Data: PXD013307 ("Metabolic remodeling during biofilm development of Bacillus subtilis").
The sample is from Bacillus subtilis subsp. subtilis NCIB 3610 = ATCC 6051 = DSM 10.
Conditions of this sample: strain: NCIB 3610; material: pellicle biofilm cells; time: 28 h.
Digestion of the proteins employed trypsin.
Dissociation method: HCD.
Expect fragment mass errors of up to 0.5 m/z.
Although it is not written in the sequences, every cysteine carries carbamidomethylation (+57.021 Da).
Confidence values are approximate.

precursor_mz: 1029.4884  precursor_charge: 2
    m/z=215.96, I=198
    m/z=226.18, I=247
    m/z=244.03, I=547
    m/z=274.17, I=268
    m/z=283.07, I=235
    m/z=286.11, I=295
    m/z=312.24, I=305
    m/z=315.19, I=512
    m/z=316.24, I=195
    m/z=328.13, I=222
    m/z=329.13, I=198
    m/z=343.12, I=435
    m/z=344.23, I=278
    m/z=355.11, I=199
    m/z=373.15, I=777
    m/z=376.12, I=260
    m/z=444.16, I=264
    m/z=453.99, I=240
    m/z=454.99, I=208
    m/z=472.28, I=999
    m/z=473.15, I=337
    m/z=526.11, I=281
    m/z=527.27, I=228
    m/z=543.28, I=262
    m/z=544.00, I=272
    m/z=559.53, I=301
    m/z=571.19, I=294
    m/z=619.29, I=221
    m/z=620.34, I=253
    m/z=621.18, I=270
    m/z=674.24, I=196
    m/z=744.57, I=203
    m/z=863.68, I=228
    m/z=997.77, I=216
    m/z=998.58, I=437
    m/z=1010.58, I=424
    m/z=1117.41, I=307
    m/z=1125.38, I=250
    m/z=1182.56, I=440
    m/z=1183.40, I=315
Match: VSGVEVFSAGDFNESEEKK
Confidence: 99%
Modified residues: none | Formula: C89H136N22O34 | Calculated mass: 2056.9589 Da | Matched intensity: 47% | Bonds covered: 8 of 18 | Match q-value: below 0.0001 | Stretches of unproven order: V1-G3, F7-A9, F12-E14, S15-K19
Matched peaks:
  620.34 y_5
  1010.58 y_8
  1125.38 y_9
  1182.56 y_10
  744.57 y_13++
  244.03 b_3
  343.12 b_4
  472.28 b_5
  571.19 b_6
  226.18 b_3-H2O
  215.96 a_3
  315.19 a_4
  444.16 a_5
  543.28 a_6
  473.15 b_5 isotope
  1183.40 y_10 isotope